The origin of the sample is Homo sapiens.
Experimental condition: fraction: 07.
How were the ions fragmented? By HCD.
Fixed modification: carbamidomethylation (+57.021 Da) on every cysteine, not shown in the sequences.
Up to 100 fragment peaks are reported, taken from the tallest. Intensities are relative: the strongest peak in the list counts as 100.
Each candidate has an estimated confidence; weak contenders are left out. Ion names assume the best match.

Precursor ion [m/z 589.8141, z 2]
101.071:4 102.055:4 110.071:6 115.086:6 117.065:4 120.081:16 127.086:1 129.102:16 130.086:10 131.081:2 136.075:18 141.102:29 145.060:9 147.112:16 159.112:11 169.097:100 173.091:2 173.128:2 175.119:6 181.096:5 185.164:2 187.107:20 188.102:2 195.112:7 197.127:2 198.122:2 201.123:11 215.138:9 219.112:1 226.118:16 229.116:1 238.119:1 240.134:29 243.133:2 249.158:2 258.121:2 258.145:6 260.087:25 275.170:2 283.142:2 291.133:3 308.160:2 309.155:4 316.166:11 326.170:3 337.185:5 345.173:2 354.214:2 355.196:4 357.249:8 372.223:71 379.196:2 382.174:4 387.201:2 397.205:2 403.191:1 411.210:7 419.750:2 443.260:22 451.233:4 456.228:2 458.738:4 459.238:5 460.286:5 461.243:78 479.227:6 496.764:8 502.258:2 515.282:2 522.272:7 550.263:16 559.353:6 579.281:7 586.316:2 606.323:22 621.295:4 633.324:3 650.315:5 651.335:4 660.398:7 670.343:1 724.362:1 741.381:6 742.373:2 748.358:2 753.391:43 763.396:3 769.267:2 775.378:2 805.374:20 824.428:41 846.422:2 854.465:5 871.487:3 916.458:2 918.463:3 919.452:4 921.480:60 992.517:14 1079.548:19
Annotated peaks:
y(1) +K: 147.112
y(2) +Q: 275.170
y(3) +P: 372.223
y(4) +A: 443.260
y(5) +Y: 606.323
y(6) +F: 753.391
y(7) +A: 824.428
y(8) +P: 921.480
y(8)²⁺: 461.243
y(9) +A: 992.517
y(9)²⁺: 496.764
y(10) +S: 1079.548
b(2) +VS: 187.107
b(3) +A: 258.145
b(4) +P: 355.196
y(1)-H2O: 129.102
y(1)-NH3: 130.086
y(3)-H2O: 354.214
b(2)-H2O: 169.097
b(3)-H2O: 240.134
b(4)-H2O: 337.185
a(2): 159.112
int. PQ-CO: 198.122
int. AF: 219.112
int. PQ: 226.118
int. PAF: 316.166
int. AFY: 382.174
int. APAF: 387.201
int. PAFY: 479.227
int. PAFYA: 550.263
imm Q: 101.071
imm F: 120.081
imm Y: 136.075
Proposed sequence: VSAPAFYAPQK
Estimated confidence: very strong
Elemental formula: C56H83N13O15; Precursor error: +0.4 ppm; Bond coverage: 10 of 10; Source protein: Zyxin (ZYX, Q15942); Position in protein: 14-24; Precursor neutral mass: 1177.614 Da; Order not fixed by the main ion series: none